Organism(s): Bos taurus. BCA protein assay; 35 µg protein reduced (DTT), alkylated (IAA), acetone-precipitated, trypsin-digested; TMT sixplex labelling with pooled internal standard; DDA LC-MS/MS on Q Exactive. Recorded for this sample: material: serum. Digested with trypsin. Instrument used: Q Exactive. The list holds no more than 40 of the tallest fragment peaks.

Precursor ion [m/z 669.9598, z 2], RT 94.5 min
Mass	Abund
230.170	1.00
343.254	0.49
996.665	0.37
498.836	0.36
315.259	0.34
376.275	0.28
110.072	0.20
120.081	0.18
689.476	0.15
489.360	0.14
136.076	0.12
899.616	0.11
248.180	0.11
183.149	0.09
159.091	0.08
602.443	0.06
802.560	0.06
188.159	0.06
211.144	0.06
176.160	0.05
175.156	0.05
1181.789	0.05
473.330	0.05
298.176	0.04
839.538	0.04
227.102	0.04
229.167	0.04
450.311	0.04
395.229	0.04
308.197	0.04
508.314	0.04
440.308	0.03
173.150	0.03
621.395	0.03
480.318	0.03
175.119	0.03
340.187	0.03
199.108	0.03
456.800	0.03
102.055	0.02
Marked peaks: 376.275: y1+ | 489.360: y2+ | 602.443: y3+ | 689.476: y4+ | 802.560: y5+ | 899.616: y6+ | 450.311: y6++ | 996.665: y7+ | 498.836: y7++ | 343.254: b1+ | 440.308: b2+ | 315.259: a1+ | 183.149: internal PL-CO | 211.144: internal PL | 298.176: internal PLS | 308.197: internal PPL | 395.229: internal PPLS | 508.314: internal PPLSL | 621.395: internal PPLSLL | 230.170: cleaved tag
Peptide: (tmt)-LPPLSLLK(tmt)
Match confidence: 99%
Elemental formula: C59[13C]8H117N11[15N]2O14; Error: -0.1 ppm; Share of listed intensity explained: 75%; Protein match: Alpha-2-antiplasmin (SERPINF2, P28800); Protein's organism: Bos taurus; Residues the ladder does not order: none